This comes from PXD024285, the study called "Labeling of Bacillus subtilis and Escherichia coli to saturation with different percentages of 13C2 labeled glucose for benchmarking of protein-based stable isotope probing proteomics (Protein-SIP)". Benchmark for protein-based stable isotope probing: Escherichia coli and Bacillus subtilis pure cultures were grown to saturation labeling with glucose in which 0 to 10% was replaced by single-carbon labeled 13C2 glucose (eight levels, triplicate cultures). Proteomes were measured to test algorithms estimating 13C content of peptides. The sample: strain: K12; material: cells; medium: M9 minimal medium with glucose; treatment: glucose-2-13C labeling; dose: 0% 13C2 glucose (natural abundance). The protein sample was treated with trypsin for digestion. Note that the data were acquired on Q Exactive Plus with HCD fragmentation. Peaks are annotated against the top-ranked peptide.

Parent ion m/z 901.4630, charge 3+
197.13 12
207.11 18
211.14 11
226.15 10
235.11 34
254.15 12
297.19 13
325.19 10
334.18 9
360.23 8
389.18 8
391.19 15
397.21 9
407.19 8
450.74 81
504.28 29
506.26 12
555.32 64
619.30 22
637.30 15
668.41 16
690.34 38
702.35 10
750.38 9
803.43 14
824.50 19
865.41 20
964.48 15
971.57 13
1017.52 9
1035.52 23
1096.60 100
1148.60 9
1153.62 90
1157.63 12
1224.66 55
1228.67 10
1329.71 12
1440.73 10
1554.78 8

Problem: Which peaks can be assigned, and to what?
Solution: 391.19 y(3) | 504.28 y(4) | 619.30 y(5) | 690.34 y(6) | 803.43 y(7) | 450.74 y(8)^2+ | 1096.60 y(10) | 1153.62 y(11) | 1224.66 y(12) | 1440.73 y(14) | 1554.78 y(15) | 235.11 b(2) | 334.18 b(3) | 506.26 b(5) | 637.30 b(6) | 750.38 b(7) | 865.41 b(8) | 964.48 b(9) | 1035.52 b(10) | 1148.60 b(11) | 207.11 a(2) | 197.13 int PV | 211.14 int PL | 254.15 int GPV | 325.19 int AGPV | 397.21 int PLAD

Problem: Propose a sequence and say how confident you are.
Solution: YAVTAMLDVALNSEAGPVPLADISER (confidence 0.99)

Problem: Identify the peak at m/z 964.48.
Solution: m/z 964.48 is assigned as b(9), that is, the first 9 residues (YAVTAMLDV), charge 1+.

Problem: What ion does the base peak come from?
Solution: At m/z 1096.60 the ion is y(10), which denotes the last 10 residues (PVPLADISER), charge 1+.

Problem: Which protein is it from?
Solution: HTH-type transcriptional regulator IscR (iscR, P0AGL0, Escherichia coli), residues 9 to 34.